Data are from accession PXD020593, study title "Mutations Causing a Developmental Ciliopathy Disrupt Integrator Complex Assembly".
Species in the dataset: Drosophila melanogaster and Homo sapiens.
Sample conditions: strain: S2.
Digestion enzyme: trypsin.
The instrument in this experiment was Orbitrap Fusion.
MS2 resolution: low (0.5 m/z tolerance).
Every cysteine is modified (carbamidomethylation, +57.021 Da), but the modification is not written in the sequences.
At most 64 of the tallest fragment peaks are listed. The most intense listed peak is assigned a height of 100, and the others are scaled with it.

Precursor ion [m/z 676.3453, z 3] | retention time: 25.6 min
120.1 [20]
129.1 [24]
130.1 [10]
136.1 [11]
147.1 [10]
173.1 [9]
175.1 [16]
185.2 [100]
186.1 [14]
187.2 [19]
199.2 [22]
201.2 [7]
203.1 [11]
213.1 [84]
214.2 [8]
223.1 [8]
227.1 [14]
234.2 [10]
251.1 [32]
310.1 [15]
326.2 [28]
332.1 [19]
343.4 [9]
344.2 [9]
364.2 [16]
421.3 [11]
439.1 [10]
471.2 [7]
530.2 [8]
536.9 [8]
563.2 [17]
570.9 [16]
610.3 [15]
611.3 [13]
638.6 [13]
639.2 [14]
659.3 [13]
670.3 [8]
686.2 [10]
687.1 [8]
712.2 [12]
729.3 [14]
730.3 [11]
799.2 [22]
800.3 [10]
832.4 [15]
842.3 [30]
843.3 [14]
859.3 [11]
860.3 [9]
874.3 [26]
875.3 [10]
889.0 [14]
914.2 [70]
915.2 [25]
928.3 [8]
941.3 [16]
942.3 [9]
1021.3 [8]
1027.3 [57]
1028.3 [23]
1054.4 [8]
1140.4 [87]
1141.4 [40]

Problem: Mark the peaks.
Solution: {"y1 +R": 175.1, "y5": 686.2, "y7 +GV": 842.3, "y8 +V": 941.3, "y8++": 471.2, "y9 +L": 1054.4, "y15++": 889.0, "b2 +LH": 251.1, "b3 +I": 364.2, "b5 +MD": 610.3, "a2": 223.1, "y14++ or a7": 832.4, "precursor-H2O+++": 670.3, "Y immonium": 136.1, "y7 isotope": 843.3, "y8 isotope": 942.3}

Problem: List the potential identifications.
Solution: LHIMDYSLLVGVHDCVR
Certainty: near certain, 99%
Alternatives: none in contention

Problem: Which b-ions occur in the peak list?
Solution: b2, b3 and b5.

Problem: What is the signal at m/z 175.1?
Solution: The signal at m/z 175.1 is annotated y1: the last residue (R), charge 1+.